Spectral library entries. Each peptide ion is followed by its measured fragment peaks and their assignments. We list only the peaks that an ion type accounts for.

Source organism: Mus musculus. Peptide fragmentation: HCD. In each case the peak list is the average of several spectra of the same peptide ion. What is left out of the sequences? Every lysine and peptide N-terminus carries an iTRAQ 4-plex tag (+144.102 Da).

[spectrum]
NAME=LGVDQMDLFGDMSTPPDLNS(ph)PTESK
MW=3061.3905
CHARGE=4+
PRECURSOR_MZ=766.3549
# Mass	Intensity [%]	ion
102.0552	3	Imm-E
104.0532	28	Imm-M
120.0809	100	Imm-F
145.1086	8	intact tag
171.1126	8	internal TP-CO
185.0917	5	internal PD-CO
199.1081	6	internal TP
201.0693	4	internal MS-H2O
205.0969	5	internal FG
213.0870	15	internal PD
219.0797	7	internal MS
247.0748	9	internal MD
258.1943	4	b1
291.2155	18	y1
310.1397	17	internal PPD
320.1241	24	internal FGD
326.1706	3	internal PDL
353.1983	9	y5++
378.2478	43	y2
387.7098	13	y6-H3PO4++
414.2842	17	b3
423.2239	8	internal PPDL
433.2099	4	internal DLFG
440.2099	5	internal PDLN
444.7300	4	y7-H3PO4++
489.2800	8	y3-H2O
490.1582	4	internal DQMD
507.2909	13	y3
529.3110	33	b4
537.2675	9	internal PPDLN
607.3079	15	y10-H3PO4++
608.3391	12	y4
655.8395	88	y11-H3PO4++
657.3690	38	b5
687.3784	5	y5-H2O
695.8209	7	y11-H2O++
704.8278	35	y11++
705.3896	30	y5
760.4094	3	a6
774.4117	11	y6-H3PO4
788.4092	13	b6
888.4552	15	y7-H3PO4
901.4304	3	y16-H3PO4++
903.4372	85	b7
988.5338	4	a8
1001.5353	5	y8-H3PO4
1016.5216	52	b8
1116.5614	4	y9-H3PO4
1163.5939	7	b9
1213.6224	9	y10-H3PO4
1310.6736	7	y11-H3PO4
1335.6385	14	b11
Chance of being right: 99%